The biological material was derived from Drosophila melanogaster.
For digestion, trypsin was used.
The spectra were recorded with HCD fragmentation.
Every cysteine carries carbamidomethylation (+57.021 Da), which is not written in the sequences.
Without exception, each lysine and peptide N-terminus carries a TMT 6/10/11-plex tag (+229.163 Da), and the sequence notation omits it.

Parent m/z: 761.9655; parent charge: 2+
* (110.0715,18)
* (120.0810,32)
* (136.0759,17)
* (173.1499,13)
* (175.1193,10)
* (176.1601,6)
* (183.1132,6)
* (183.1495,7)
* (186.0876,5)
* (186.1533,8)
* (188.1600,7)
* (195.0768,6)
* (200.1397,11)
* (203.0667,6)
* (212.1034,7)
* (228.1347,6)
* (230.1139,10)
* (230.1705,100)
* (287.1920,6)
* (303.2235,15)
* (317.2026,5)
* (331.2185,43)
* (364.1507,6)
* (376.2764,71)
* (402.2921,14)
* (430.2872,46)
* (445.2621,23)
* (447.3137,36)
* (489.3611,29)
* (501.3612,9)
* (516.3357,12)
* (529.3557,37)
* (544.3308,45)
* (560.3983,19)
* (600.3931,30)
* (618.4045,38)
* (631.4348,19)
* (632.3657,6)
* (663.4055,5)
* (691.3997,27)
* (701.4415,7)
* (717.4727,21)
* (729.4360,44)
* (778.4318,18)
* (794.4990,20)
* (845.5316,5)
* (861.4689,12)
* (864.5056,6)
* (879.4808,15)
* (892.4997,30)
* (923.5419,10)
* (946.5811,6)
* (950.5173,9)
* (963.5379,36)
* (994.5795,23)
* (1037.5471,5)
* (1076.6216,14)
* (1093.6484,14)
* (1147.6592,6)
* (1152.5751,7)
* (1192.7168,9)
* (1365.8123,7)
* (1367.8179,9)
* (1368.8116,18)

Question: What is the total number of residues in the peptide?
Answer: Length: 10 residues.

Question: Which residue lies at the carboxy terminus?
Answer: The residue is lysine (K).

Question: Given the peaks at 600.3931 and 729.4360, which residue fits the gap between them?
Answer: Spacing 129.0429 -> glutamate (E), residue mass 129.0426.

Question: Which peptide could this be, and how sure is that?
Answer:
1. TVVAEYAIAK: 99%

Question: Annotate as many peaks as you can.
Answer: 136.0759 -> imm Y | 230.1705 -> whole tag | 303.2235 -> a1 | 331.2185 -> b1 | 364.1507 -> AEY internal | 376.2764 -> y1 | 402.2921 -> a2 | 430.2872 -> b2 | 447.3137 -> y2 | 501.3612 -> a3 | 529.3557 -> b3 | 560.3983 -> y3 | 600.3931 -> b4 | 631.4348 -> y4 | 701.4415 -> a5 | 729.4360 -> b5 | 794.4990 -> y5 | 864.5056 -> a6 | 892.4997 -> b6 | 923.5419 -> y6 | 963.5379 -> b7 | 994.5795 -> y7 | 1076.6216 -> b8 | 1093.6484 -> y8 | 1147.6592 -> b9 | 1192.7168 -> y9

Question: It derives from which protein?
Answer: RNA helicase (Mtr4, Q9Y134), residues 180 to 189.

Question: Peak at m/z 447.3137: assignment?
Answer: The peak at m/z 447.3137 belongs to y2, i.e. the last 2 residues (AK), charge 1+.

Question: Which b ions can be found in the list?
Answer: b1, b2, b3, b4, b5, b6, b7, b8 and b9.